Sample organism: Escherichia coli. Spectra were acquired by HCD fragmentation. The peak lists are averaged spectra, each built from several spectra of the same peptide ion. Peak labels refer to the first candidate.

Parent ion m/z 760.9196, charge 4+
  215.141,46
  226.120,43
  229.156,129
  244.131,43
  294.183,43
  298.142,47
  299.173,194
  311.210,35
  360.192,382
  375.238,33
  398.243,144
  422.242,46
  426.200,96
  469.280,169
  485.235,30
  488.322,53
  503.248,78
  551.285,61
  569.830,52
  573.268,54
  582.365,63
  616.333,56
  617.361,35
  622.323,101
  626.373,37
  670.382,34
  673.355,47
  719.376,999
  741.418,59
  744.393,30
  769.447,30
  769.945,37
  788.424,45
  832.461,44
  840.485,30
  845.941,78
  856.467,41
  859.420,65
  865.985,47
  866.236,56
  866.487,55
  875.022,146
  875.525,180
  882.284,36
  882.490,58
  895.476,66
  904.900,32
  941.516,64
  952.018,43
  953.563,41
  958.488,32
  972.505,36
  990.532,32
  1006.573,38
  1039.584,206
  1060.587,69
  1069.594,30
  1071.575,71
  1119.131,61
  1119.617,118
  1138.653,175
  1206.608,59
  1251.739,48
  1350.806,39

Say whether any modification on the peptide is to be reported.
Yes. To report: carbamylation on the N-terminus.

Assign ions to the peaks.
294.183 y2 +FK | 422.242 y3 +Q | 551.285 y4 +E | 622.323 y5 +A | 719.376 y6 +P | 360.192 y6²⁺ | 832.461 y7 +I | 990.532 y9 +SA | 1206.608 y11 +SE | 788.424 y15²⁺ | 845.941 y16²⁺ +D | 895.476 y17²⁺ +V | 952.018 y18²⁺ +L | 299.173 b3 +(+43.01)-GVV | 398.243 b4 +V | 469.280 b5 +A | 582.365 b6 +I | 1039.584 b10 | 1138.653 b11 +V | 569.830 b11²⁺ | 1251.739 b12 +L | 626.373 b12²⁺ | 1350.806 b13 +V | 1069.594 b21²⁺ | 744.393 y14-NH3²⁺ | 617.361 b12-H2O²⁺ | 1060.587 b21-H2O²⁺ | 244.131 internal-DK | 298.142 internal-PAE | 426.200 internal-PAEQ | 573.268 internal-PAEQF

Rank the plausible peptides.
1. (+43.01)-GVVVAIDKDVVLVDAGLKSESAIPAEQFK [firm, 99%]

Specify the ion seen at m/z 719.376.
The peak at m/z 719.376 is y6: the last 6 residues (PAEQFK), charge 1+.

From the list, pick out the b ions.
b3, b4, b5, b6, b10, b11, b12, b13 and b21.

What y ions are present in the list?
y2, y3, y4, y5, y6, y7, y9, y11, y15, y16, y17 and y18.

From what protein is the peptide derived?
Small ribosomal subunit protein bS1 (rpsA, P0AG67), residues 26 to 54.